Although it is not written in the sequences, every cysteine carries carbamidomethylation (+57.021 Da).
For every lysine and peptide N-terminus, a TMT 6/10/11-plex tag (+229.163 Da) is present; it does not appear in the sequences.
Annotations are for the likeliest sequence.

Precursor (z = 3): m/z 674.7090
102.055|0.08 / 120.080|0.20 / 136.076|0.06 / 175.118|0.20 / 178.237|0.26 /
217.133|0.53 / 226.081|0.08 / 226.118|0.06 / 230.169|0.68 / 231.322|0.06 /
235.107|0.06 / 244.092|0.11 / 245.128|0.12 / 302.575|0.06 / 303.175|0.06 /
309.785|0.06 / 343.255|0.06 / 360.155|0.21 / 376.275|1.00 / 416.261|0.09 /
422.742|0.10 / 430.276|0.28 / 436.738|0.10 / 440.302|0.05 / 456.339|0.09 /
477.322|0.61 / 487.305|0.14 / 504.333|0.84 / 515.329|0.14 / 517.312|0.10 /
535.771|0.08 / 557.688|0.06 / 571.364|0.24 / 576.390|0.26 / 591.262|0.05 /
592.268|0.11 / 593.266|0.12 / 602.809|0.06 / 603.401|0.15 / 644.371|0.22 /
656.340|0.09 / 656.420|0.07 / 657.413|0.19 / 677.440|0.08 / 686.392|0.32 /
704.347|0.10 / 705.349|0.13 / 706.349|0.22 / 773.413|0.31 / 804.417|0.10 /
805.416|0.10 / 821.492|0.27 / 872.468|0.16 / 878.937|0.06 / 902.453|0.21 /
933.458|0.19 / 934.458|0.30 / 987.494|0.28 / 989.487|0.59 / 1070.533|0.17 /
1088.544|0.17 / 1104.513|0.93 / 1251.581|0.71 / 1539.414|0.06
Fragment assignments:
- 376.28: y_1+
- 230.17: cleaved tag
- 477.32: y_2+
- 686.39: b_4+
- 987.49: b_6+
- 821.49: y_6+
- 576.39: y_3+
- 571.36: b_3+
- 1070.53: b_7-H2O+
- 1088.54: b_7+
- 872.47: b_5+
- 456.34: b_2+
- 677.44: y_4+
- 343.26: b_1+
Proposed peptide: LLDN[Deamidated]WDTLGSTVTK
Match confidence: confident
Backbone bonds with an ion: 12 of 13
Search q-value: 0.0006
Taxon: Felis catus
Observed mass: 2021.105 Da
Stretches of unproven order: G9-S10

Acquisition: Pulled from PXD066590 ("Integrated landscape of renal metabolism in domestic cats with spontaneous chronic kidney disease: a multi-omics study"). Taxon: Felis catus. Conditions of this sample: material: kidney cortex. Digestion: trypsin. These spectra were measured on Orbitrap Fusion Lumos.